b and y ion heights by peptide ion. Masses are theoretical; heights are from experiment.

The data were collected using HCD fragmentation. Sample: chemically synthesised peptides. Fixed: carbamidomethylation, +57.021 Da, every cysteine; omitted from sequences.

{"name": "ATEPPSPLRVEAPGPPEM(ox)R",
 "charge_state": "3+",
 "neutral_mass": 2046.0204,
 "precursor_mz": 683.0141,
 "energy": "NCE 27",
 "masses": [173.092, 302.135, 322.154, 323.155, 400.192, 435.711, 548.250, 624.833, 645.302, 702.324, 732.885, 776.401, 799.377, 824.927, 870.414, 873.454, 937.975, 1248.658],
 "heights": [118, 29, 29, 118, 441, 59, 29, 59, 88, 59, 118, 88, 176, 529, 29, 1000, 118, 88],
 "ion": ["b2", "b3", "y2", "y5++", "y7++", "y8++", "y4", "b12++", "y5", "y6", "y13++", "y14++", "y7", "y15++", "y8", "y16++", "y17++", "b12"]}

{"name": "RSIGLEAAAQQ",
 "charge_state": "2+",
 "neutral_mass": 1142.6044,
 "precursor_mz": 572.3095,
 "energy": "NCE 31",
 "masses": [147.076, 244.140, 275.135, 328.690, 346.172, 357.224, 364.208, 399.727, 414.246, 417.209, 435.246, 488.246, 527.330, 656.373, 727.410, 798.447, 869.484, 997.543],
 "heights": [860, 30, 240, 70, 120, 40, 390, 290, 20, 40, 100, 30, 180, 380, 590, 950, 1000, 900],
 "ion": ["y1", "b2", "y2", "b6++", "y3", "b3", "b7++", "b8++", "b4", "y4", "b9++", "y5", "b5", "b6", "b7", "b8", "b9", "b10"]}

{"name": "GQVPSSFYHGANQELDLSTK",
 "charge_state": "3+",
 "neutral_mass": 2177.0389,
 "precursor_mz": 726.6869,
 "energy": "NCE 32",
 "masses": [147.113, 186.087, 248.160, 285.156, 335.193, 448.277, 563.304, 656.828, 676.388, 738.360, 805.430, 855.410, 866.404, 898.926, 947.453, 996.987, 1047.532, 1118.569, 1175.590, 1312.649, 1475.713, 1730.777],
 "heights": [70, 1000, 100, 130, 110, 120, 60, 60, 40, 30, 30, 60, 20, 100, 470, 60, 30, 60, 130, 60, 10, 10],
 "ion": ["y1", "b2", "y2", "b3", "y3", "y4", "y5", "y12++", "y6", "y13++", "y7", "y15++", "b8", "y16++", "y17++", "y18++", "y9", "y10", "y11", "y12", "y13", "b16"]}

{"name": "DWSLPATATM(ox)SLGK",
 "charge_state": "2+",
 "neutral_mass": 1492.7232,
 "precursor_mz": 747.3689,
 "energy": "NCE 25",
 "masses": [204.134, 302.114, 389.146, 496.758, 502.230, 551.286, 553.300, 652.333, 723.371, 771.367, 824.418, 895.455, 992.508, 1105.592, 1192.624],
 "heights": [20, 210, 270, 220, 60, 10, 70, 30, 30, 10, 50, 30, 1000, 40, 70],
 "ion": ["y2", "b2", "b3", "y10++", "b4", "y5", "y11++", "y6", "y7", "b7", "y8", "y9", "y10", "y11", "y12"]}

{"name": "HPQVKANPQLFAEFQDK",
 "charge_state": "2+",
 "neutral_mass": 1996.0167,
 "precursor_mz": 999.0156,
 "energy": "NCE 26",
 "masses": [235.119, 363.178, 390.198, 462.246, 537.267, 590.341, 661.378, 666.309, 737.346, 775.421, 868.449, 881.960, 884.415, 925.963, 930.486, 1113.616, 1222.610, 1336.653, 1407.690, 1460.765, 1535.785, 1634.854, 1762.912],
 "heights": [520, 20, 40, 80, 180, 30, 30, 20, 100, 120, 70, 290, 100, 270, 1000, 70, 160, 60, 90, 30, 30, 40, 30],
 "ion": ["b2", "b3", "y3", "b4", "y4", "b5", "b6", "y5", "y6", "b7", "b15++", "y15++", "y7", "b16++", "y16++", "b10", "y10", "y11", "y12", "b13", "y13", "y14", "y15"]}

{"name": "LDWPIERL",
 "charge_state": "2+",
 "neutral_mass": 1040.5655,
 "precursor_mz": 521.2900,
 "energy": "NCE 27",
 "masses": [132.102, 229.118, 288.203, 314.195, 407.235, 415.198, 417.246, 530.330, 627.382, 813.462, 928.489],
 "heights": [30, 90, 20, 120, 230, 50, 50, 100, 1000, 170, 110],
 "ion": ["y1", "b2", "y2", "y5++", "y6++", "b3", "y3", "y4", "y5", "y6", "y7"]}

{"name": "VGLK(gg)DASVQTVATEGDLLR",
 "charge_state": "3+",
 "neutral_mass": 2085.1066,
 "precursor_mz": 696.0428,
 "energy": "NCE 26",
 "masses": [157.097, 175.119, 270.181, 288.203, 393.211, 401.287, 402.217, 437.735, 442.745, 487.269, 506.775, 512.319, 516.314, 537.793, 557.299, 573.336, 601.822, 606.833, 627.346, 642.351, 692.875, 698.383, 702.378, 757.396, 785.415, 803.426, 874.463, 884.484, 899.963, 908.974, 956.505, 973.531, 1012.542, 1074.579, 1113.590, 1202.638, 1212.658, 1283.695],
 "heights": [10, 40, 20, 30, 20, 50, 50, 10, 20, 10, 80, 60, 30, 20, 170, 330, 30, 40, 30, 60, 20, 70, 250, 30, 180, 590, 1000, 250, 20, 10, 30, 220, 120, 230, 100, 50, 40, 30],
 "ion": ["b2", "y1", "b3", "y2", "b7++", "y3", "y7++", "y8++", "b8++", "y9++", "b9++", "b4", "y4", "y10++", "b10++", "y5", "y11++", "b11++", "b5", "b12++", "b13++", "b6", "y6", "b14++", "b7", "y7", "y8", "b8", "b17++", "y16++", "b18++", "y9", "b9", "y10", "b10", "y11", "b11", "b12"]}

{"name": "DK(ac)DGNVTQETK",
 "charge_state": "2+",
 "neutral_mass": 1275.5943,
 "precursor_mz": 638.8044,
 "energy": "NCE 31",
 "masses": [147.113, 248.160, 286.140, 377.203, 401.167, 505.262, 572.231, 581.291, 606.309, 671.299, 705.378, 819.421, 876.442, 991.469],
 "heights": [90, 180, 420, 110, 210, 130, 40, 30, 540, 100, 200, 120, 520, 1000],
 "ion": ["y1", "y2", "b2", "y3", "b3", "y4", "b5", "y10++", "y5", "b6", "y6", "y7", "y8", "y9"]}

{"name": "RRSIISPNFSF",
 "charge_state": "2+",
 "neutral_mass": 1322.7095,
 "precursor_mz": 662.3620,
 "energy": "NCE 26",
 "masses": [166.086, 253.118, 313.210, 400.187, 462.772, 536.307, 579.823, 611.282, 626.410, 698.314, 924.537],
 "heights": [280, 340, 70, 50, 370, 590, 1000, 330, 130, 240, 140],
 "ion": ["y1", "y2", "b2", "y3", "b8++", "b9++", "b10++", "y5", "b5", "y6", "b8"]}

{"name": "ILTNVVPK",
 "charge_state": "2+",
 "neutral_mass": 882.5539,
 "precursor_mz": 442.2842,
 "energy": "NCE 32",
 "masses": [147.113, 227.175, 244.166, 343.234, 541.334, 556.345, 657.393, 770.477],
 "heights": [90, 180, 1000, 150, 20, 70, 480, 170],
 "ion": ["y1", "b2", "y2", "y3", "b5", "y5", "y6", "y7"]}